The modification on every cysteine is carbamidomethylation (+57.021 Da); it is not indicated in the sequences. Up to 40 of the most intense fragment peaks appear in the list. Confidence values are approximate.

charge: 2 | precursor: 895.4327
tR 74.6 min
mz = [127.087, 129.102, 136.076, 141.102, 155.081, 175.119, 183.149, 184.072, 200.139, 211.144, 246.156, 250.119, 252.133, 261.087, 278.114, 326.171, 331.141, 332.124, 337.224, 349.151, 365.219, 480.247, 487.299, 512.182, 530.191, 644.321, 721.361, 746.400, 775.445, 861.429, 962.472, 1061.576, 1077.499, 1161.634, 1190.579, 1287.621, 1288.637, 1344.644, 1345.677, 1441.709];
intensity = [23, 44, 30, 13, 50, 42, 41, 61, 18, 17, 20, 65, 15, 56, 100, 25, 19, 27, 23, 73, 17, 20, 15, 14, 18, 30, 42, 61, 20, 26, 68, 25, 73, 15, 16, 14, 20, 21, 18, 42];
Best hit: NYAPGPLDTDMQQLAR
Reliability: 0.99
Mods: none; Cleavages seen: 12 of 15; Protein match: Sepiapterin reductase (SPR, P35270); Protein's organism: Homo sapiens; Order not fixed by the main ion series: N1-Y2, M11-Q12, Q13-L14
Annotation: 127.09 PG-CO internal | 136.08 Y immonium | 155.08 PG internal | 175.12 y1 | 183.15 PL-CO internal | 211.14 PL internal | 246.16 y2 | 250.12 a2 | 252.13 PGP internal | 261.09 b2-NH3 | 278.11 b2 | 326.17 PLD internal | 331.14 b3-H2O | 332.12 b3-NH3 | 349.15 b3 | 365.22 PGPL internal | 480.25 PGPLD internal | 487.30 y4 | 644.32 y11 2+ | 721.36 y13 2+ | 746.40 y6 | 861.43 y7 | 962.47 y8 | 1077.50 y9 | 1190.58 y10 | 1344.64 y12 | 1441.71 y13

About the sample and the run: The sample originates from Homo sapiens. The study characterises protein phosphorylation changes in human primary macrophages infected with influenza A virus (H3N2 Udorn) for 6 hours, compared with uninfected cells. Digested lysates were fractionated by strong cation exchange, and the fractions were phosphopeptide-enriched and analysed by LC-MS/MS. Sample conditions: material: primary macrophages; treatment: uninfected; time: 6 h; extract: phosphopeptide enrichment (iron affinity); method: Q Exactive positive DDA top10 HCD, 110 min gradient. Fragmentation technique: HCD.